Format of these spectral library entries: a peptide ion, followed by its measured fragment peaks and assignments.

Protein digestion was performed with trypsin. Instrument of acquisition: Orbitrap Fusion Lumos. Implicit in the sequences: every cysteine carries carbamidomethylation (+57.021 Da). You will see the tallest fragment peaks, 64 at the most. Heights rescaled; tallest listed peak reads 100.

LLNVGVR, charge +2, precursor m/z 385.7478
102.05 2
104.05 4
110.07 7
115.09 3
116.07 2
127.09 4
129.10 3 internal-VG-CO
143.08 3
153.07 3
155.08 2
156.06 1
156.08 17
157.10 3 internal-VG
157.13 4
158.09 7 y1-NH3+
159.06 1
159.08 1
169.10 1
171.08 33
175.12 18 y1+
178.19 1
183.11 1
185.13 9
186.12 9 internal-NV-CO
187.09 2
199.18 48 a2+
201.09 3
207.12 1
211.14 1
214.12 7 internal-NV
219.08 22
220.63 1
224.18 2
227.18 11 b2+
228.13 4 internal-LN
228.93 2
235.12 22
238.15 1
247.07 2
253.13 40
256.16 7
258.16 4
271.14 5 internal-NVG
274.19 2 y2+
286.15 2
296.17 2
314.18 12 y3-NH3+
331.21 19 y3+
341.22 5 b3+
370.21 1
413.25 4 y4-NH3+
423.24 6
430.28 18 y4+
440.26 1
509.28 2
510.27 5
524.28 3
527.29 20 y5-NH3+
534.26 1
544.32 100 y5+
555.29 5
640.38 4 y6-NH3+
657.40 34 y6+
668.37 2
Conf.: very strong, 99%

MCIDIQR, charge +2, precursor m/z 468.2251
101.07 5 immonium Q
104.05 44 immonium M
110.07 16
120.08 4
127.09 3
129.10 7
130.09 3
133.04 5 immonium C(cam)
136.08 84
143.12 4
147.11 8
149.07 40
155.08 3
175.09 4
175.12 19 y1+
183.15 6
201.07 3
211.14 4
214.09 3
217.14 3
219.06 3
226.12 4
229.12 2
240.13 5
246.13 16
249.16 38
260.20 14
264.08 9 a2+
275.05 10
277.15 8
284.12 3
286.15 8 y2-NH3+
292.08 27 b2+
303.18 8 y2+
335.21 8
341.14 12
355.16 13
375.22 9
389.15 6 internal-CID
398.17 16
399.23 3 y3-NH3+
402.70 4 y6++
416.26 43 y3+
440.25 3
465.24 4
483.26 10
511.25 5
512.25 8
514.26 4 y4-NH3+
531.29 67 y4+
600.33 4
601.34 11
609.29 3
627.35 3 y5-NH3+
630.35 4
644.37 100 y5+
652.35 2
657.36 19
658.36 59
771.45 13
786.39 3 y6-H2O+
787.38 3 y6-NH3+
804.40 72 y6+
815.37 4
Conf.: very strong, 99%